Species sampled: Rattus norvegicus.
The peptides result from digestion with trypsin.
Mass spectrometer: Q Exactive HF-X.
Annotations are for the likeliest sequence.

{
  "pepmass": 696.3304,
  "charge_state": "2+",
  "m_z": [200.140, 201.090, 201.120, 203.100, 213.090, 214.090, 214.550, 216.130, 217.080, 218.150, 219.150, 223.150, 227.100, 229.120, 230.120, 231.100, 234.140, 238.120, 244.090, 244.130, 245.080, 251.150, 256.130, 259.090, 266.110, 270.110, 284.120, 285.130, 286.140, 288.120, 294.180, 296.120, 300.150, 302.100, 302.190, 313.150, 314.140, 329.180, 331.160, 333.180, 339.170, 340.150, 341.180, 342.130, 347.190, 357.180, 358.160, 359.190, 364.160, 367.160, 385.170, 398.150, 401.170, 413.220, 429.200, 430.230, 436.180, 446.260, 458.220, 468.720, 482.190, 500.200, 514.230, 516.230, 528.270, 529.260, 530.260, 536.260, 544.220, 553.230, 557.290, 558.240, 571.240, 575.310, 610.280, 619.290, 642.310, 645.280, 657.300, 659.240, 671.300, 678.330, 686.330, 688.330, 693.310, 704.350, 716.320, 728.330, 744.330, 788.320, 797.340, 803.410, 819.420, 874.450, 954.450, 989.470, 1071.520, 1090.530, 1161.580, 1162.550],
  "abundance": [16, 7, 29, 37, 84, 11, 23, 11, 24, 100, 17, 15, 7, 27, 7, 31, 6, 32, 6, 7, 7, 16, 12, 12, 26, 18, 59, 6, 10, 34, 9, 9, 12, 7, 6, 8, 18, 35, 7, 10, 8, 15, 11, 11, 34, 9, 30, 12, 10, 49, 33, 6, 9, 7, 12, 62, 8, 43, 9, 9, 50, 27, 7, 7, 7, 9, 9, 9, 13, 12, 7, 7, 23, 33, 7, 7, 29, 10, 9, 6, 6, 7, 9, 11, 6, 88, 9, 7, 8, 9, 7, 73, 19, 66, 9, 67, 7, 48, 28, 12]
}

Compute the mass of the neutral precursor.
Neutral mass = 2 × (m/z − 1.00728) = 1390.646 Da.

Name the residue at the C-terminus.
Lysine, K.

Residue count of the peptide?
It has 13 residues.

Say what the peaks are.
218.150	y2
347.190	y3
446.260	y4
575.310	y5
704.350	y6
803.410	y7
874.450	y8
989.470	y9
1090.530	y10
1161.580	y11
231.100	b2
200.140	y2-H2O
201.120	y2-NH3
329.180	y3-H2O
557.290	y5-H2O
686.330	y6-H2O
213.090	b2-H2O
284.120	b3-H2O
385.170	b4-H2O
500.200	b5-H2O
571.240	b6-H2O
203.100	a2
217.080	internal TD
229.120	internal VE
270.110	internal ATD-H2O
286.140	internal DAV
288.120	internal ATD
340.150	internal VEE-H2O
358.160	internal VEE
429.200	internal AVEE

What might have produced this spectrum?
ETATDAVEEVEAK, very high